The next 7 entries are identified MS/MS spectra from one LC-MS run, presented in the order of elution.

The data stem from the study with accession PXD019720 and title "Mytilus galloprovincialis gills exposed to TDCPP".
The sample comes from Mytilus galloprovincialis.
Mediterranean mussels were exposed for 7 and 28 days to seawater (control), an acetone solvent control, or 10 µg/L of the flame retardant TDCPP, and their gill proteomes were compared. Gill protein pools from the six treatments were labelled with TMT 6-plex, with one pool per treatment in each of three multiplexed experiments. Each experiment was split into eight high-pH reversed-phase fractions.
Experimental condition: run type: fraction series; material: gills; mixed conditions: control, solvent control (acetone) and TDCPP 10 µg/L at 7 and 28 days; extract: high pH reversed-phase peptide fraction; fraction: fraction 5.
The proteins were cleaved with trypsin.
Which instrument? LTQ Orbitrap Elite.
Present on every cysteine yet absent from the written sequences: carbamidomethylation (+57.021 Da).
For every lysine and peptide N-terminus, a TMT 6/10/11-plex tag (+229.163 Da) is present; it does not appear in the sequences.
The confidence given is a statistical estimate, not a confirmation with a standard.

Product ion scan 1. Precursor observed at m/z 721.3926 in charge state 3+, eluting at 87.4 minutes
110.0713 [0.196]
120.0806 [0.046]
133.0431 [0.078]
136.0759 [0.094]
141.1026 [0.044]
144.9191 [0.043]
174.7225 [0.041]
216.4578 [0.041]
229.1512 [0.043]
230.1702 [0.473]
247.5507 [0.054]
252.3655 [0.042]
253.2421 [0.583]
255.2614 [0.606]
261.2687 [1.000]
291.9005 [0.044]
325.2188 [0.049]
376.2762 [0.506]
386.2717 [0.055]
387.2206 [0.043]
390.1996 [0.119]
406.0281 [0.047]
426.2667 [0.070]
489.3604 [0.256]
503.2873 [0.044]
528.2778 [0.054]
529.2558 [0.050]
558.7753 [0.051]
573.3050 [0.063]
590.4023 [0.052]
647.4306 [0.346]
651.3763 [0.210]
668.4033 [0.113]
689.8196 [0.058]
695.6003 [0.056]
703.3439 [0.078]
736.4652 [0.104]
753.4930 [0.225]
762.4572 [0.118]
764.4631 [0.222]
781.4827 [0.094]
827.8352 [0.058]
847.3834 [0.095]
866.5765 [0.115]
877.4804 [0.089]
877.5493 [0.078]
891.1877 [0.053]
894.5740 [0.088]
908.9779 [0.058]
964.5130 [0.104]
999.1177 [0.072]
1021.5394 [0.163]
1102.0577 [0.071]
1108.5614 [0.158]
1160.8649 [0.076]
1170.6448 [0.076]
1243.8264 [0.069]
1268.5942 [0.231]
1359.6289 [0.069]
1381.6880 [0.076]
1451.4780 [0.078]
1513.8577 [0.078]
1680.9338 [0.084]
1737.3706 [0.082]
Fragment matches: 376.2762 -> y_1+ +K; 489.3604 -> y_2+ +I; 590.4023 -> y_3+ +T; 647.4306 -> y_4+ +G; 762.4572 -> y_5+ +D; 877.4804 -> y_6+ +D; 964.5130 -> y_7+ +S; 1021.5394 -> y_8+ +G; 1108.5614 -> y_9+ +S; 1268.5942 -> y_10+ +C; 1381.6880 -> y_11+ +I; 386.2717 -> b_1+ +R; 668.4033 -> b_4+ +GPQ; 781.4827 -> b_5+ +I; 894.5740 -> b_6+ +I; 426.2667 -> b_2-NH3+; 651.3763 -> b_4-NH3+; 764.4631 -> b_5-NH3+; 877.5493 -> b_6-NH3+; 753.4930 -> a_5+; 866.5765 -> a_6+; 133.0431 -> immonium C(cam); 230.1702 -> whole tag
Peptide candidates:
* RGPQIICSGSDDGTIK 99%
Formula: C85[13C]8H158N24[15N]2O30S | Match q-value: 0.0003 | Species: Mytilus galloprovincialis

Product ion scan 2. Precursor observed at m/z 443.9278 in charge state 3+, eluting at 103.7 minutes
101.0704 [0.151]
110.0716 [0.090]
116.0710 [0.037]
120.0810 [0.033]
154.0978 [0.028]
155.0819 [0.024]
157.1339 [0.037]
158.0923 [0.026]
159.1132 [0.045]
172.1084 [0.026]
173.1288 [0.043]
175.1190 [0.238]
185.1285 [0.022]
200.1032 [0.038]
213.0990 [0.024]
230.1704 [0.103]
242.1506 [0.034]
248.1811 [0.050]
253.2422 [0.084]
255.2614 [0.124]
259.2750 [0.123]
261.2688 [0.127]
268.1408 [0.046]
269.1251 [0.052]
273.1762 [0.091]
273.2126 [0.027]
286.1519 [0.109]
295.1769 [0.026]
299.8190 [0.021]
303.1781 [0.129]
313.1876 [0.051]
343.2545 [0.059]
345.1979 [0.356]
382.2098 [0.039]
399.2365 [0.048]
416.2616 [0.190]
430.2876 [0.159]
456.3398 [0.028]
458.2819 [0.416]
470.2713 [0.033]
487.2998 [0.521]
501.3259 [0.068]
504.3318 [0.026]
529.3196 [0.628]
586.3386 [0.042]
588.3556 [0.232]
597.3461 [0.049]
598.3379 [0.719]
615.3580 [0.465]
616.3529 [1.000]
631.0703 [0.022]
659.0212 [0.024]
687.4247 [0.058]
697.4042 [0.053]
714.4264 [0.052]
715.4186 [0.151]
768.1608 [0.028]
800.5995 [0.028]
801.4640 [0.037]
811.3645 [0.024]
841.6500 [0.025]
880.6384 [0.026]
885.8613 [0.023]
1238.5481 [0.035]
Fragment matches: 175.1190 -> y_1+ +R; 303.1781 -> y_2+ +Q; 416.2616 -> y_3+ +L; 487.2998 -> y_4+ +A; 615.3580 -> y_5+ +Q; 714.4264 -> y_6+ +V; 801.4640 -> y_7+ +S; 345.1979 -> b_1+ +D; 458.2819 -> b_2+ +L; 529.3196 -> b_3+ +A; 616.3529 -> b_4+ +S; 715.4186 -> b_5+ +V; 158.0923 -> y_1-NH3+; 286.1519 -> y_2-NH3+; 399.2365 -> y_3-NH3+; 470.2713 -> y_4-NH3+; 598.3379 -> b_4-H2O+; 697.4042 -> b_5-H2O+; 430.2876 -> a_2+; 501.3259 -> a_3+; 588.3556 -> a_4+; 687.4247 -> a_5+; 157.1339 -> internal-LA-CO; 172.1084 -> internal-QA-CO; 185.1285 -> internal-LA; 200.1032 -> internal-QA; 242.1506 -> internal-LQ; 313.1876 -> internal-QAL; 101.0704 -> immonium Q; 230.1704 -> whole tag
Peptide candidates:
* DLASVQALQR 99%
Formula: C54[13C]4H101N16[15N]O18 | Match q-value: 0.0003 | Species: Mytilus galloprovincialis

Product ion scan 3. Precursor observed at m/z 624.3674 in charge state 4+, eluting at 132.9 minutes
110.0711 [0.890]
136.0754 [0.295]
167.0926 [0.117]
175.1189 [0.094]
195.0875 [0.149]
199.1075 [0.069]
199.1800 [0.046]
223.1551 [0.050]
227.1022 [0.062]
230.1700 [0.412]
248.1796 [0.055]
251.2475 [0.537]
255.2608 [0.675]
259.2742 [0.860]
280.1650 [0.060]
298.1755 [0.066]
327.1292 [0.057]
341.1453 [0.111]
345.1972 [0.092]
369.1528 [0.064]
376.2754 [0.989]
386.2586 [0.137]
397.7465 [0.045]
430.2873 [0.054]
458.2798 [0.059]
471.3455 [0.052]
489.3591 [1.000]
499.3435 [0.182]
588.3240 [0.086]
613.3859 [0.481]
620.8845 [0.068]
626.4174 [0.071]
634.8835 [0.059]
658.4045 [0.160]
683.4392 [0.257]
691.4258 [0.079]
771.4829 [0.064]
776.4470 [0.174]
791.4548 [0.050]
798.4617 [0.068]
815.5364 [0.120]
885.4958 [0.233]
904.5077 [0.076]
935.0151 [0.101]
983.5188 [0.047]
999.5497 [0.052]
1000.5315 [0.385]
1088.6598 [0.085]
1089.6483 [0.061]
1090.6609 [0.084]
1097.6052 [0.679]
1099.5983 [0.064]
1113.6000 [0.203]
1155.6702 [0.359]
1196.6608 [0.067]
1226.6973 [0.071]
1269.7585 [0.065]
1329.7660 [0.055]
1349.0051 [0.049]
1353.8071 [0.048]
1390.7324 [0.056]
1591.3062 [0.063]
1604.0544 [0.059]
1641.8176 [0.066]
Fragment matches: 376.2754 -> y_1+ +K; 489.3591 -> y_2+ +I; 626.4174 -> y_3+ +H; 683.4392 -> y_4+ +G; 798.4617 -> y_5+ +D; 885.4958 -> y_6+ +S; 1000.5315 -> y_7+ +D; 1113.6000 -> y_8+ +L; 1226.6973 -> y_9+ +L; 345.1972 -> b_1+ +D; 458.2798 -> b_2+ +L; 815.5364 -> b_3+ +K; 1155.6702 -> b_6+ +PEN; 634.8835 -> b_7++ +I; 691.4258 -> b_8++ +L; 935.0151 -> b_13++; 471.3455 -> y_2-H2O+; 430.2873 -> a_2+; 167.0926 -> internal-GH-CO; 195.0875 -> internal-GH; 199.1075 -> internal-PE-CO; 227.1022 -> internal-PE; 341.1453 -> internal-PEN; 110.0711 -> immonium H; 230.1700 -> whole tag
Peptide candidates:
* DLKPENILLDSDGHIK 99%
Formula: C103[13C]12H191N24[15N]3O33 | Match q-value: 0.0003 | Species: Mytilus galloprovincialis

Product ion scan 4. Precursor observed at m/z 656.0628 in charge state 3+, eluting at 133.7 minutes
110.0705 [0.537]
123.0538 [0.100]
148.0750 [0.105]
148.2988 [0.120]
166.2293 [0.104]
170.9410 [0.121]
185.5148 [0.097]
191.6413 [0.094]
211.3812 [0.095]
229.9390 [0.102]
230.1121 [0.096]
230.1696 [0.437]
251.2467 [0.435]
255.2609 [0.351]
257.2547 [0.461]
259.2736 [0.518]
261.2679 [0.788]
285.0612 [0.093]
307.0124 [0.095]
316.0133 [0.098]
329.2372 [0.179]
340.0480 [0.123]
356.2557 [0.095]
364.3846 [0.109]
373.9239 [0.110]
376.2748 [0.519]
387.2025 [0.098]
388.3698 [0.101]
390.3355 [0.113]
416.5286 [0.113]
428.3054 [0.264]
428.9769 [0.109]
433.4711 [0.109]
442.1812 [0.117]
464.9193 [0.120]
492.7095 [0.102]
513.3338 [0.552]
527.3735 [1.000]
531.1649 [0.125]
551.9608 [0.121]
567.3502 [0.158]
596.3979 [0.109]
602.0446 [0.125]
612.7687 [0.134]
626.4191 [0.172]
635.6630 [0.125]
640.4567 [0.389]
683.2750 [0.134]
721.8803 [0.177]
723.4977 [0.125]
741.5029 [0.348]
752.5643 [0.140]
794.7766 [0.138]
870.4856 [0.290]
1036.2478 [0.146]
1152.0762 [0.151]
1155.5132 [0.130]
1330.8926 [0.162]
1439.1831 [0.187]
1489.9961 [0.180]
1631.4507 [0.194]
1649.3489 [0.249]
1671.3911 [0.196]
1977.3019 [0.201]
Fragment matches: 376.2748 -> y_1+ +K; 513.3338 -> y_2+ +H; 626.4191 -> y_3+ +L; 870.4856 -> y_5+ +DE; 329.2372 -> b_1+ +V; 428.3054 -> b_2+ +V; 527.3735 -> b_3+ +V; 640.4567 -> b_4+ +I; 741.5029 -> b_5+ +T; 723.4977 -> b_5-H2O+; 110.0705 -> immonium H; 230.1696 -> whole tag
Peptide candidates:
* VVVITQNIDELHK 99%
Formula: C83[13C]8H154N20[15N]2O25 | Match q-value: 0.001

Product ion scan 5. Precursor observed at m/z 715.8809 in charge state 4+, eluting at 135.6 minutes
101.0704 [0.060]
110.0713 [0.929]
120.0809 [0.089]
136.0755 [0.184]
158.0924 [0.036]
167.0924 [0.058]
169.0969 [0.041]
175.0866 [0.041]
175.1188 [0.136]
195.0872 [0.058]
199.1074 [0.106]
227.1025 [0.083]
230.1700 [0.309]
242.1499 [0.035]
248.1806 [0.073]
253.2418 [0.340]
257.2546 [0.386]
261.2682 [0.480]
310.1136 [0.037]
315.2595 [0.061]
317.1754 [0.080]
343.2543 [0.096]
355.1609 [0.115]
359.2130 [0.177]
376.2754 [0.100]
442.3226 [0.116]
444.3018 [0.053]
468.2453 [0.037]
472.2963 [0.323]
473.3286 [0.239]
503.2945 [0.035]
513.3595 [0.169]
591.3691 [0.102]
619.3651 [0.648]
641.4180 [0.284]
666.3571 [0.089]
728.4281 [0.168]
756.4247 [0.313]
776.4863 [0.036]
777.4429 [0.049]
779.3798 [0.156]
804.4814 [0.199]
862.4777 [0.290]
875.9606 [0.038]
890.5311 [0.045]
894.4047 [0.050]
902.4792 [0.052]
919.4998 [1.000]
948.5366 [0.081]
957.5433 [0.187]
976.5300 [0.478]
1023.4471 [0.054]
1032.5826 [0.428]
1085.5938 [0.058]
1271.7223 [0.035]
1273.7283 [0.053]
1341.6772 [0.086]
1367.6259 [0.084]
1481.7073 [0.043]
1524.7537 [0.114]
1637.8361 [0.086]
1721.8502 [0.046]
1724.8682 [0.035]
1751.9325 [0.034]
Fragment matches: 175.1188 -> y_1+ +R; 779.3798 -> y_7+; 894.4047 -> y_8+ +D; 1023.4471 -> y_9+ +E; 1524.7537 -> y_12+ +SGK; 1637.8361 -> y_13+ +I; 875.9606 -> y_14++ +L; 359.2130 -> b_1+ +E; 472.2963 -> b_2+ +L; 619.3651 -> b_3+ +F; 756.4247 -> b_4+ +H; 158.0924 -> y_1-NH3+; 444.3018 -> a_2+; 591.3691 -> a_3+; 728.4281 -> a_4+; 355.1609 -> internal-PEQ; 468.2453 -> internal-PEQL; 101.0704 -> immonium Q; 110.0713 -> immonium H; 120.0809 -> immonium F; 136.0755 -> immonium Y; 230.1700 -> whole tag
Peptide candidates:
* ELFHPEQLISGKEDAANNYAR 99%
Formula: C121[13C]8H200N32[15N]2O39 | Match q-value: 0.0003 | Species: Mytilus galloprovincialis

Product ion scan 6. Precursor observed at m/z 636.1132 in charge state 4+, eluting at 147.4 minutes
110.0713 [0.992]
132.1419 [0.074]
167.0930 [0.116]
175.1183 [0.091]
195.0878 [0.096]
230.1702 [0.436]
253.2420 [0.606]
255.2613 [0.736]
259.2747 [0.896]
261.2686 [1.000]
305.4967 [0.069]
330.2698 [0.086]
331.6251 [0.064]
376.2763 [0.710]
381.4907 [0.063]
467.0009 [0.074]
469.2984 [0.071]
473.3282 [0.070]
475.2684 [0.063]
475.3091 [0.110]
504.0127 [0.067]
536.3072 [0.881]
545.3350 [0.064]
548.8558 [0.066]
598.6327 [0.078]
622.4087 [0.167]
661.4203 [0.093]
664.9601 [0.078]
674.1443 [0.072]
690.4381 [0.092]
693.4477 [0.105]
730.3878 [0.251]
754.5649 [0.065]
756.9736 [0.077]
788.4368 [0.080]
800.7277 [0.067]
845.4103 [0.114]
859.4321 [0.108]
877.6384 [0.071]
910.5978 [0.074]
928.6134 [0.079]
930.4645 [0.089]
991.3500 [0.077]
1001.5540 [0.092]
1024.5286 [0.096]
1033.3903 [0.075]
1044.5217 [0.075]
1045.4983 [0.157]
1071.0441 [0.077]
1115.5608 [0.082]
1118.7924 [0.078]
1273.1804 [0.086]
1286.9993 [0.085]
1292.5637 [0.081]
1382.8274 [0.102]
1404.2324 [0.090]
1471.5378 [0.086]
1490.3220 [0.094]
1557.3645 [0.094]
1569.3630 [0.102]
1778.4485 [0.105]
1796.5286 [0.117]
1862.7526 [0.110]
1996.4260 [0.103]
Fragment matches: 376.2763 -> y_1+ +K; 536.3072 -> y_2+ +C; 730.3878 -> y_4+ +GH; 859.4321 -> y_5+ +E; 930.4645 -> y_6+ +A; 1045.4983 -> y_7+ +D; 110.0713 -> immonium H; 230.1702 -> whole tag
Peptide candidates:
* DLKLDNILLDAEGHCK 90%
Formula: C103[13C]12H192N25[15N]3O33S | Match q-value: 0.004 | Species: Mytilus galloprovincialis

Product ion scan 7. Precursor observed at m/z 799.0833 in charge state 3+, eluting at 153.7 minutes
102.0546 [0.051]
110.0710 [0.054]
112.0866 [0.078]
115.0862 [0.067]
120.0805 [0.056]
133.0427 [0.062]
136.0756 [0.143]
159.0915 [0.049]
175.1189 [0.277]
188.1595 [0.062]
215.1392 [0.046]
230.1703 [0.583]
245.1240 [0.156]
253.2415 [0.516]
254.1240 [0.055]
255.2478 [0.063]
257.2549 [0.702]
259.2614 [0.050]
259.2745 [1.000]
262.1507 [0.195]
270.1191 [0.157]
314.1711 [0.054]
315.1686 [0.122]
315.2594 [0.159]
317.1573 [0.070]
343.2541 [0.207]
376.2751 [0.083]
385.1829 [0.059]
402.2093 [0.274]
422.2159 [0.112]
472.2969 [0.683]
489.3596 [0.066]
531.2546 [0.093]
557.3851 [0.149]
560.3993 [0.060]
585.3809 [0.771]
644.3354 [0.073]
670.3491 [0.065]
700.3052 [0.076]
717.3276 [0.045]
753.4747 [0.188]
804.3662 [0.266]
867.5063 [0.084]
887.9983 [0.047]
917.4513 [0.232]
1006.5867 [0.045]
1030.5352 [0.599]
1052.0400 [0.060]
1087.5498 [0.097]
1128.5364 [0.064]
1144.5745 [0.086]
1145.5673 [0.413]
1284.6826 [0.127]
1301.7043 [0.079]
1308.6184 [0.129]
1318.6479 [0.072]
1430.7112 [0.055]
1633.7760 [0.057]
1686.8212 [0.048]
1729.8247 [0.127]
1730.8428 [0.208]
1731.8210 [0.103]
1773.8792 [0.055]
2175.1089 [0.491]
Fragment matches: 175.1189 -> y_1+ +R; 262.1507 -> y_2+ +S; 343.2541 -> b_1+ +I; 472.2969 -> b_2+ +E; 585.3809 -> b_3+ +I; 753.4747 -> b_5+ +PA; 867.5063 -> b_6+ +N; 1301.7043 -> b_9+ +RYD; 245.1240 -> y_2-NH3+; 402.2093 -> y_4-CH4SO+; 531.2546 -> y_5-CH4SO+; 644.3354 -> y_6-CH4SO+; 804.3662 -> y_7-CH4SO+; 917.4513 -> y_8-CH4SO+; 1030.5352 -> y_9-CH4SO+; 1145.5673 -> y_10-CH4SO+; 1308.6184 -> y_11-CH4SO+; 1006.5867 -> b_7-NH3+; 1284.6826 -> b_9-NH3+; 315.2594 -> a_1+; 557.3851 -> a_3+; 717.3276 -> internal-PANRYD; 102.0546 -> immonium E; 112.0866 -> immonium R-NH3; 133.0427 -> immonium C(cam); 136.0756 -> immonium Y; 230.1703 -> whole tag
Peptide candidates:
* IEIPANRYDLLCIEGM(ox)SR 90%
Formula: C100[13C]4H172N27[15N]O32S2 | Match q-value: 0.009 | Species: Mytilus galloprovincialis